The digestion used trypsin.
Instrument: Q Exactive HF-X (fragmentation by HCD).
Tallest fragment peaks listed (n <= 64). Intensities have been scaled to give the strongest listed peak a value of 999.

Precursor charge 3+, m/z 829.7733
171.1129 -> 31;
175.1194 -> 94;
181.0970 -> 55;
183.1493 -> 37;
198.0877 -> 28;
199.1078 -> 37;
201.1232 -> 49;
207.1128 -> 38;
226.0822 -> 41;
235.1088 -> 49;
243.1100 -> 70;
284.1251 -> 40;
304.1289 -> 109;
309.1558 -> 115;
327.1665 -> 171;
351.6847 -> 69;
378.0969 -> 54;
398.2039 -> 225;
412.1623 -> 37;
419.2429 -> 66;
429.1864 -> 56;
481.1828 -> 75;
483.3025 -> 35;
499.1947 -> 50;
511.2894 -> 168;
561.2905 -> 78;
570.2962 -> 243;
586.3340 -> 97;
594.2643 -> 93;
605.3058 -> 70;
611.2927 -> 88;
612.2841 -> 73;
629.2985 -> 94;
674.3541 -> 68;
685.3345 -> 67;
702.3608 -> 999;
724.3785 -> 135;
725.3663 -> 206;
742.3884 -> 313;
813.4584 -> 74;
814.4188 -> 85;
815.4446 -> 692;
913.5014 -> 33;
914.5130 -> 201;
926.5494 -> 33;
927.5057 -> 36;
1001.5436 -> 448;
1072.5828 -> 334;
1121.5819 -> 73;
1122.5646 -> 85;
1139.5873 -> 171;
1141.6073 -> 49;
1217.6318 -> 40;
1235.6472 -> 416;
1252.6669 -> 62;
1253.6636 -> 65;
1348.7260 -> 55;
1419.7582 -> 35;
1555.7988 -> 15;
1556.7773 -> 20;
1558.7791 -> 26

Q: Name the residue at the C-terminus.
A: That is arginine (R).

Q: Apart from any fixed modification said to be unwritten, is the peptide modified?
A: No modifications to list.

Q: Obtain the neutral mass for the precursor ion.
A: (m/z − 1.00728) × 3 = 2486.298 Da.

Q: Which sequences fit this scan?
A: {"QNWSLLPTQAIYASVLPGELMR": 0.99}

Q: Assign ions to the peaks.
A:
ion	m/z
y1	175.12
y3	419.24
y5	605.31
y6	702.36
y6^2	351.68
y7	815.44
y8	914.51
y9	1001.54
y10	1072.58
y11	1235.65
y12	1348.73
y13	1419.76
b2	243.11
b3	429.19
b5	629.30
b6	742.39
b10	1139.59
b11	1252.67
y6-17	685.33
y11-18	1217.63
b2-17	226.08
b3-17	412.16
b4-17	499.19
b5-18	611.29
b5-17	612.28
b6-18	724.38
b6-17	725.37
b10-18	1121.58
b10-17	1122.56
b14-18	1555.80
b14-17	1556.78
int(PT-28)	171.11
int(PT-18)	181.10
int(PT)	199.11
int(SL)	201.12
int(YA-28)	207.11
int(YA)	235.11
int(PGE)	284.13
int(PTQ-18)	309.16
int(PTQ)	327.17
int(PTQA)	398.20
int(PTQAI)	511.29
int(PTQAIY)	674.35
b11 M+1	1253.66

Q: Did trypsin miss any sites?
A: Missed sites: 0.

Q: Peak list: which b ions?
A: b2, b3, b5, b6, b10 and b11.